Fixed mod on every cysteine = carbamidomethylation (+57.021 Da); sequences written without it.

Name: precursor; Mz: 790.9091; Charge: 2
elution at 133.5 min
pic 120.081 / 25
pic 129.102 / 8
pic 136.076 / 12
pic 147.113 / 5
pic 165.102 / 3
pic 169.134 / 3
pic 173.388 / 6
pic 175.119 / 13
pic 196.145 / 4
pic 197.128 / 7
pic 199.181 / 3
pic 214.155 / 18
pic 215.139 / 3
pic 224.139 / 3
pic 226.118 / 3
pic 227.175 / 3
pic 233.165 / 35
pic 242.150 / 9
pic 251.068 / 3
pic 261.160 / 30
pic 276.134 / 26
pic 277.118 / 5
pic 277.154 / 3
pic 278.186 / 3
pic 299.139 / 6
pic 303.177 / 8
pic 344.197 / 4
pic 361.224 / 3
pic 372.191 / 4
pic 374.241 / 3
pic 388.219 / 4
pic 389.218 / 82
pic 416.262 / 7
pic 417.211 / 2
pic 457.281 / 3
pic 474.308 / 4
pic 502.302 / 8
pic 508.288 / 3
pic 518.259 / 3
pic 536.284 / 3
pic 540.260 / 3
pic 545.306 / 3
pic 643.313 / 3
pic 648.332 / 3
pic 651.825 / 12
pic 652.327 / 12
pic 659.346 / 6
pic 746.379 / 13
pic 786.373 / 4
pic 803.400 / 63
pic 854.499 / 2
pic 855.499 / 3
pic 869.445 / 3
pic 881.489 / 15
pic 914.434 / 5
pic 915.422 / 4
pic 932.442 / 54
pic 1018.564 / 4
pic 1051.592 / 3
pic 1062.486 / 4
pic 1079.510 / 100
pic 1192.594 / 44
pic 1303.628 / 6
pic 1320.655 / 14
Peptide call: IFQIFEGSNEIQR
Assignment confidence: 99%
Elemental formula: C71H109N19O22
Calculated monoisotopic mass: 1579.7995 Da
Intensity explained: 83%
Backbone bonds with an ion: 11 of 12
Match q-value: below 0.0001
Measured neutral mass: 1579.804 Da
Order not fixed by the main ion series: I1-F2
Assignments: 1079.510 = y_9, 389.218 = b_3, 803.400 = y_7, 932.442 = y_8, 1192.594 = y_10, 233.165 = a_2, 261.160 = b_2, 276.134 = internal FQ, 120.081 = imm F, 214.155 = internal QI-CO, 1320.655 = y_11, 175.119 = y_1, 746.379 = y_6, 652.327 = y_11-H2O^2 13C, 651.825 = y_11-H2O^2, 242.150 = internal QI, 502.302 = b_4, 303.177 = y_2, 416.262 = y_3, 1303.628 = y_11-NH3, 659.346 = y_5, 277.118 = internal FE, 914.434 = y_8-H2O, 372.191 = b_3-NH3, 1062.486 = y_9-NH3, 474.308 = a_4, 786.373 = y_7-NH3, 915.422 = y_8-NH3, 361.224 = a_3, 518.259 = internal QIFE, 536.284 = internal FQIF, 545.306 = y_4, 540.260 = y_9^2

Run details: Fecal microbes isolated by differential centrifugation; triflic acid protein extraction, reduction, alkylation, trypsin digestion (or FP-probe streptavidin enrichment); C18 desalting; 4 h nano C18 gradient; Orbitrap Fusion DDA, MS1 120K, MS2 30K. Experimental condition: organism: human gut microbiota; material: fecal microbes (stool). The protease used was trypsin. Instrument used: Orbitrap Fusion. Fragmentation used: HCD.